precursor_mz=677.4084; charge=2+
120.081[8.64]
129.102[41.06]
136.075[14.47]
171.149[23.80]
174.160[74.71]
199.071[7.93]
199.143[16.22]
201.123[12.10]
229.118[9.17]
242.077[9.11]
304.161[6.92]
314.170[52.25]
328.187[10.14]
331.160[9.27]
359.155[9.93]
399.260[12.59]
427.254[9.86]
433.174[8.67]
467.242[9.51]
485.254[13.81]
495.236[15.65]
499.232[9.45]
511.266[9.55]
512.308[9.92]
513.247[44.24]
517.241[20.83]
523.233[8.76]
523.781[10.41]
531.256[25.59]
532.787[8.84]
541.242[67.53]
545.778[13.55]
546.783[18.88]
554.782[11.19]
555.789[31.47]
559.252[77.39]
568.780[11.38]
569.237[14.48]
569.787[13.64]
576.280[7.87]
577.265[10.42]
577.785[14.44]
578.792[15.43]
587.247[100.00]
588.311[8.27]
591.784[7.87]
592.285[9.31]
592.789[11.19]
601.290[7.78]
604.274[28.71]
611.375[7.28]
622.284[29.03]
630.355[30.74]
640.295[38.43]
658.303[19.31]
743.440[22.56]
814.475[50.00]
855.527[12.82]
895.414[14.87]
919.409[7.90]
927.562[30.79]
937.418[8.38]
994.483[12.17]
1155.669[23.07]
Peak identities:
  129.102 y(1)-18
  171.149 a(2)
  199.143 b(2)
  201.123 y(2)-17
  314.170 b(3)
  328.187 int VDI
  399.260 a(4)
  427.254 b(4)
  512.308 y(10)-17^2
  611.375 b(6)
  630.355 y(6)
  743.440 y(7)
  814.475 y(8)
  927.562 y(9)
  1155.669 y(11)
Interpretation: VVDILALGQNIAK - 0.99
Mods: none | Monoisotopic mass: 1352.8028 Da | Explained intensity: 27% | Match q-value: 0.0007 | Precursor neutral mass: 1352.802 Da | Order not fixed by the main ion series: G8-K13

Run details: Proteolytic enzyme: trypsin. Mass spectrometer: Q Exactive HF.